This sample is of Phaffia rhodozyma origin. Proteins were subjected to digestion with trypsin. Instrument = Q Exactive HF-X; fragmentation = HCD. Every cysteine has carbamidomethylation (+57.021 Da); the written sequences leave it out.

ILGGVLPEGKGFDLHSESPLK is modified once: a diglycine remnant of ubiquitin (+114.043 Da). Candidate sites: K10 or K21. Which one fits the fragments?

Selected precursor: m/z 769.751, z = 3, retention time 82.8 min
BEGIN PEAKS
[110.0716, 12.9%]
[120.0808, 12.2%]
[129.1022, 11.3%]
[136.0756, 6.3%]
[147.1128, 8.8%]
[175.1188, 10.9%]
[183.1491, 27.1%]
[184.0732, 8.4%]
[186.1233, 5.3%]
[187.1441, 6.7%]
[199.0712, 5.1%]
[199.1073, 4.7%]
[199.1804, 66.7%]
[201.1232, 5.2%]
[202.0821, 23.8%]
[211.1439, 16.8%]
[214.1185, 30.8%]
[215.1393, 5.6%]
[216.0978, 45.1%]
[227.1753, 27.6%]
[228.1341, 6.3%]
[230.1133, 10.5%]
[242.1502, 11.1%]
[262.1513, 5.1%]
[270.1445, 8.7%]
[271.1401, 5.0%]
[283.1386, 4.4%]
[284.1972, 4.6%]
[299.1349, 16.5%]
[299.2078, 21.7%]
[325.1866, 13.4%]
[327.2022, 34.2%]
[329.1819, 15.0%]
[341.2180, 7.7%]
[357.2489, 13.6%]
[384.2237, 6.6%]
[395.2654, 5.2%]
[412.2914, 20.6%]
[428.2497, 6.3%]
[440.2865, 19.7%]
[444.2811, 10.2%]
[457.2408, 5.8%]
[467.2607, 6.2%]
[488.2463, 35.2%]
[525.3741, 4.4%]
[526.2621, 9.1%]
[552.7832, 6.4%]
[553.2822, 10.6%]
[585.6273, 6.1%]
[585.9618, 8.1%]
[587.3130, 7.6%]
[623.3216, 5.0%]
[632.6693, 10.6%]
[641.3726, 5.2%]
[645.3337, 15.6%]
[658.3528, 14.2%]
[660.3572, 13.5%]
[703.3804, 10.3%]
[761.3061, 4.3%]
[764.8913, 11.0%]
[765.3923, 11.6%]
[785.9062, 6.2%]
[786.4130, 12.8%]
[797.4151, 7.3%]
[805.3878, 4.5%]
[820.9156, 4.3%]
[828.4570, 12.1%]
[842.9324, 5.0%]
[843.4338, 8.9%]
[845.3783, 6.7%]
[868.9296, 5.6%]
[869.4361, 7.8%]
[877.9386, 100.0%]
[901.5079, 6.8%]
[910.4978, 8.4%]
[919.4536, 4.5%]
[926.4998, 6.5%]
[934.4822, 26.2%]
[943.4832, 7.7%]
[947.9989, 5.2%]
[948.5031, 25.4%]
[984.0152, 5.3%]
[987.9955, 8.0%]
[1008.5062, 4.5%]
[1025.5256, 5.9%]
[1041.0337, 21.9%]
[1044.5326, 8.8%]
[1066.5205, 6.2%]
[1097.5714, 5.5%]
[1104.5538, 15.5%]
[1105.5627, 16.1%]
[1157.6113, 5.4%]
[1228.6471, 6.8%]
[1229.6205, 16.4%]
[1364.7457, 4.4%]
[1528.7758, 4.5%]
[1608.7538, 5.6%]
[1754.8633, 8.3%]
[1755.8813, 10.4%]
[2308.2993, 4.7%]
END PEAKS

The peptide is ILGGVLPEGK(gg)GFDLHSESPLK, with the modification on K10. Ion evidence (y3 at 357.2489, y6 at 660.3572 and y11 at 1229.6205) fits K10, not K21.

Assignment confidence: 99%
Annotated peaks: 110.0716 imm(H), 120.0808 imm(F), 129.1022 y1-H2O, 147.1128 y1, 199.1804 a2, 214.1185 GGV internal, 227.1753 b2, 228.1341 LGG internal, 284.1972 b3, 327.2022 LGGV internal, 341.2180 b4, 357.2489 y3, 412.2914 a5, 440.2865 b5, 444.2811 y4, 526.2621 PEGK(gg) internal, 660.3572 y6, 764.8913 y13++, 765.3923 y13++ iso1, 797.4151 y7, 868.9296 y15-H2O++, 869.4361 y15-H2O++ iso1, 877.9386 y15++, 910.4978 y8, 934.4822 y16++, 984.0152 y17++, 1008.5062 y9-NH3, 1025.5256 y9, 1041.0337 y19++, 1097.5714 y20++, 1229.6205 y11, 1528.7758 y13, 1754.8633 y15, 1755.8813 y15 iso1